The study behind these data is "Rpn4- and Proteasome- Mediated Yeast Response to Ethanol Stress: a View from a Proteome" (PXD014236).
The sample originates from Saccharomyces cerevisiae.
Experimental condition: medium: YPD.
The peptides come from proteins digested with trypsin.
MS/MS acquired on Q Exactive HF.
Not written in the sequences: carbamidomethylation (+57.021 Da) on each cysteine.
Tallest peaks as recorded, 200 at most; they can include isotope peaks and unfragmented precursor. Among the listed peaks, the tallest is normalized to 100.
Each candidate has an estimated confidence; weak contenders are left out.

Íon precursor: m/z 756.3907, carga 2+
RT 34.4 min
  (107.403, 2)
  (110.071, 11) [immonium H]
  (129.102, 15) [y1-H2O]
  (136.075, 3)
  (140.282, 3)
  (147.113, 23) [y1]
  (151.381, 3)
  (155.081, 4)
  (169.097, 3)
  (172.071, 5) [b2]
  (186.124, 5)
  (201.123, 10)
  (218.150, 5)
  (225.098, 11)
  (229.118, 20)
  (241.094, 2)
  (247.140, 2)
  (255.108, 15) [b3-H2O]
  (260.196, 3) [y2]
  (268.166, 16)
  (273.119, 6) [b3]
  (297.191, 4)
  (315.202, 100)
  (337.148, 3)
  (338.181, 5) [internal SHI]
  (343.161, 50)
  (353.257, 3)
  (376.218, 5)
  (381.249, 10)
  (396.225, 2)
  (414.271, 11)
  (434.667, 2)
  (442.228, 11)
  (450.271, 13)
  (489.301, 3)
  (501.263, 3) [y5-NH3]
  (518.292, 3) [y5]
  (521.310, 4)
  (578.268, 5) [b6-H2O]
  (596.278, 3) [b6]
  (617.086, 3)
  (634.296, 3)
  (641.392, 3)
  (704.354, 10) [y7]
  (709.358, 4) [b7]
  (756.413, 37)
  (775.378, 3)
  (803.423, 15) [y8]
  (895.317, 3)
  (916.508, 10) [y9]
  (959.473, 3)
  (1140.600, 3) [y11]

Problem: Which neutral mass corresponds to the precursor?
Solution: M = (m/z − 1.00728) × 2 = 1510.767 Da.

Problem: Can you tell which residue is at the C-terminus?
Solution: K, that is, lysine.

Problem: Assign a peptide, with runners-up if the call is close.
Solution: NGTVSHIVGENGSIK
Certainty: 99%